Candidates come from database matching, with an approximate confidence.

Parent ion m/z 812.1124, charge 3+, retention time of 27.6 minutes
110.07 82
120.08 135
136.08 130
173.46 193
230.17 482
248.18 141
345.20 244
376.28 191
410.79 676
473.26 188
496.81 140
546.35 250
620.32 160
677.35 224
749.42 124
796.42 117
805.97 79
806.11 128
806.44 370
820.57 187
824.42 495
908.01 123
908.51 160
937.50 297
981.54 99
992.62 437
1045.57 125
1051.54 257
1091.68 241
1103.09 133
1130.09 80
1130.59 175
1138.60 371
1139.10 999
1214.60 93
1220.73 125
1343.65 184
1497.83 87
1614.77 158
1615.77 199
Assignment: (tmt)-DQFGFINYEVGDSK(tmt)K(tmt)
Conf.: 99%
Modifications: a TMT 6/10/11-plex tag on the N-terminus, a TMT 6/10/11-plex tag on K14 and a TMT 6/10/11-plex tag on K15
Molecular formula: C103[13C]12H175N22[15N]3O32
Theoretical neutral mass: 2433.3149 Da
Error: +0.2 ppm
Matched intensity: 76%
Backbone bonds with an ion: 12 of 14
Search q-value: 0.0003
Protein: Cold shock domain-containing protein E1 (CSDE1, O75534)
Location: 683-697
Organism: Homo sapiens
Precursor neutral mass: 2433.315 Da
Ions assigned: F immonium = 120.08; Y immonium = 136.08; cleaved tag = 230.17; b1 = 345.20; y1 = 376.28; y3(2+) = 410.79; b2 = 473.26; y5(2+) = 496.81; y6(2+) = 546.35; b3 = 620.32; b4 = 677.35; y9(2+) = 749.42; a5 = 796.42; y10(2+) = 805.97; parent-18(3+) = 806.11; parent-17(3+) = 806.44; y3 = 820.57; b5 = 824.42; y12(2+) = 908.01; y12(2+) isotope = 908.51; b6 = 937.50; y13(2+) = 981.54; y5 = 992.62; y14(2+) = 1045.57; b7 = 1051.54; y6 = 1091.68; b8 = 1214.60; y7 = 1220.73; b9 = 1343.65; y9 = 1497.83; b12 = 1614.77; b12 isotope = 1615.77

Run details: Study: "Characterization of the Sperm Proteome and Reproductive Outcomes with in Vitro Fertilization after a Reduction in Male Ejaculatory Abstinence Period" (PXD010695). The material is from Homo sapiens. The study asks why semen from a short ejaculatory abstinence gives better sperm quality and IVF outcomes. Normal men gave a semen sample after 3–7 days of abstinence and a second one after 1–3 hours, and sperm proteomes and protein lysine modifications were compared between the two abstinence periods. Experimental condition: material: sperm from semen; clinical group: normal. Peptides were generated by digestion with trypsin. MS2 spectra: HCD, acquired on Orbitrap Fusion.